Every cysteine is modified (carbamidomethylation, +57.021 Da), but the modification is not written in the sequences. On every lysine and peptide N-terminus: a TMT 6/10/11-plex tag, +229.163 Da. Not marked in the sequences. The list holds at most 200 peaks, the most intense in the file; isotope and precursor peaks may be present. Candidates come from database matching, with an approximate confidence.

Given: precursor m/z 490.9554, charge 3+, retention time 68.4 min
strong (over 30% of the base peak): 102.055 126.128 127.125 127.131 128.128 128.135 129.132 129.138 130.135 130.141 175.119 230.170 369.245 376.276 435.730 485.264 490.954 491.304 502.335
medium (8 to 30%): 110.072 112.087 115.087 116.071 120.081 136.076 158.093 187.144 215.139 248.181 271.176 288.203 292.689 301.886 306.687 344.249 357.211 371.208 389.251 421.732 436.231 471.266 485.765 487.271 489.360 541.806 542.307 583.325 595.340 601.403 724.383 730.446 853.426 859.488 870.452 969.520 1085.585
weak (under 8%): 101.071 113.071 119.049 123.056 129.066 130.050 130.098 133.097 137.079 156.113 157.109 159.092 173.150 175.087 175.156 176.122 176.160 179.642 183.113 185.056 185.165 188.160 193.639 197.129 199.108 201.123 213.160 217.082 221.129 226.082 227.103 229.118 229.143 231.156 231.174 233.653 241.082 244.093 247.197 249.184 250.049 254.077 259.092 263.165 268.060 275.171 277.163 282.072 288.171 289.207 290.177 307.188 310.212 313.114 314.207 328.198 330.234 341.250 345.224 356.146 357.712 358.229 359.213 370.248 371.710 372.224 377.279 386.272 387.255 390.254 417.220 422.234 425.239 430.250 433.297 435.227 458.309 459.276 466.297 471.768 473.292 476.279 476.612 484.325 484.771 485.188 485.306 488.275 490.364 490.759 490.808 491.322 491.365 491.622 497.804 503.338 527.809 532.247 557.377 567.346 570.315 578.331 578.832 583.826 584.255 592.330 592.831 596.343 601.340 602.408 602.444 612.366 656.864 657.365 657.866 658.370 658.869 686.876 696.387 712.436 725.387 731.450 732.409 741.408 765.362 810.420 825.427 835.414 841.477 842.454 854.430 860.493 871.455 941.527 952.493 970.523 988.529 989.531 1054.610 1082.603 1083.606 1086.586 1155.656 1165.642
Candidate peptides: {"RPEEEVLTLR": 0.99}
PTMs: only the fixed ones; Molecular formula: C61[13C]4H112N17[15N]O20; Error: +2.6 ppm; Share of listed intensity explained: 67%; From protein: Eukaryotic translation initiation factor 5B (Eif5b, Q05D44); Organism: Mus musculus; Measured neutral mass: 1469.844 Da; Residues whose order the peaks leave open: none
Ion assignments: 102.055: E immonium; 112.087: R-NH3 immonium; 126.128: reporter; 127.125: reporter; 127.131: reporter; 128.128: reporter; 128.135: reporter; 129.132: reporter; 129.138: reporter; 130.135: reporter; 130.141: reporter; 157.109: y1-H2O; 158.093: y1-NH3; 175.119: y1; 176.122: y1 M+1; 185.165: internal VL-CO; 187.144: internal LT-CO; 193.639: b1++; 197.129: internal LT-H2O; 199.108: internal PE-CO; 201.123: internal EV-CO; 213.160: internal VL; 215.139: internal LT; 227.103: internal PE; 229.118: internal EV; 230.170: intact tag; 231.174: intact tag M+1; 233.653: b2-NH3++; 241.082: internal EE-H2O; 259.092: internal EE; 271.176: y2-NH3; 288.203: y2; 289.207: y2 M+1; 292.689: y5-NH3++; 306.687: b3++; 307.188: b3++ M+1; 314.207: internal VLT; 356.146: internal PEE; 357.211: y6-NH3++; 357.712: y6-NH3++ M+1; 371.208: b4++; 371.710: b4++ M+1; 372.224: y3-NH3; 386.272: b1; 389.251: y3; 390.254: y3 M+1; 421.732: y7-NH3++; 422.234: y7-NH3++ M+1; 430.250: y7++; 435.730: b5++; 436.231: b5++ M+1; 466.297: b2-NH3; 484.325: y4-H2O; 485.188: internal PEEE; 485.264: b6++; 485.306: y4-NH3; 485.765: b6++ M+1; 490.954: prec+++; 502.335: y4; 503.338: y4 M+1; 541.806: b7++; 542.307: b7++ M+1; 583.325: b8-H2O++; 583.826: b8-H2O++ M+1; 584.255: internal PEEEV; 592.330: b8++; 592.831: b8++ M+1; 595.340: b3-NH3; 596.343: b3-NH3 M+1; 601.403: y5; 602.408: y5 M+1; 612.366: b3; 712.436: y6-H2O; 724.383: b4-NH3; 725.387: b4-NH3 M+1; 730.446: y6; 731.450: y6 M+1; 741.408: b4; 841.477: y7-H2O; 842.454: y7-NH3; 853.426: b5-NH3; 854.430: b5-NH3 M+1; 859.488: y7; 860.493: y7 M+1; 870.452: b5; 871.455: b5 M+1; 941.527: a6; 952.493: b6-NH3; 969.520: b6; 970.523: b6 M+1; 988.529: y8; 989.531: y8 M+1; 1054.610: a7; 1082.603: b7; 1083.606: b7 M+1; 1085.585: y9; 1086.586: y9 M+1; 1165.642: b8-H2O

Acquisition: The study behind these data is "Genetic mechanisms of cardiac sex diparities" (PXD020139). Sample: Mus musculus. Sample conditions: material: heart; mixed conditions: sexes and strains or genotypes in one TMT set; fraction: 3. The digesting enzyme was trypsin. Tandem mass spectra were obtained on Q Exactive HF by means of HCD fragmentation.